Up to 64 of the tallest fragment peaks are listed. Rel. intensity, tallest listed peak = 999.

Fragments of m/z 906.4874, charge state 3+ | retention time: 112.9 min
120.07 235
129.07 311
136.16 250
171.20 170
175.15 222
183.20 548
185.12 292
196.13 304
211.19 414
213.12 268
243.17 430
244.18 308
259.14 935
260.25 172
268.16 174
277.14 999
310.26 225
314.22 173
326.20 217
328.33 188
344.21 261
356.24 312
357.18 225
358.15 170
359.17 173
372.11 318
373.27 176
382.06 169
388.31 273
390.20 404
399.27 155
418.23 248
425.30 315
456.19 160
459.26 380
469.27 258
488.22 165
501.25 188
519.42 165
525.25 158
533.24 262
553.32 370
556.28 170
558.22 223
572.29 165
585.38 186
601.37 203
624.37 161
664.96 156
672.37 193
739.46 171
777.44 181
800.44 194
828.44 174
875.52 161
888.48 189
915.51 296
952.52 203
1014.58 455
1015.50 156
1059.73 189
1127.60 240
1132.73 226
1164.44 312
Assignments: y2 +IK at 260.25; y4 +AG at 388.31; y5 +A at 459.26; y6 +V at 558.22; y8 +EI at 800.44; y9 +D at 915.51; y10 +V at 1014.58; y11 +I at 1127.60; y16++ at 888.48; y17++ +K at 952.52; y19++ +VD at 1059.73; y21++ +PI at 1164.44; b2 +EM(ox) at 277.14; b3 +L at 390.20; y1-H2O at 129.07; y2-NH3 at 243.17; b2-H2O at 259.14; b4-H2O at 469.27; a5 at 572.29; immonium Y at 136.16; y10 isotope at 1015.50
Likeliest peptide: EM(ox)LPIVDKPM(ox)IQYIVDEIVAAGIK (prob. 99%)
Modifications: oxidation on M2 and oxidation on M10; Precursor error: -1.0 ppm; Bond coverage: 13 of 23; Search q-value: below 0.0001; Measured neutral mass: 2716.440 Da

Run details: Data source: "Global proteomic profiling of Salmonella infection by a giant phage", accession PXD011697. Recorded for this sample: organism: Salmonella enterica serovar Typhimurium; material: cells; medium: M9CA medium with glucose. Digestion of the proteins employed trypsin. Spectra from Orbitrap Fusion Lumos. Fragments were measured at unit resolution, so match them within 0.5 m/z.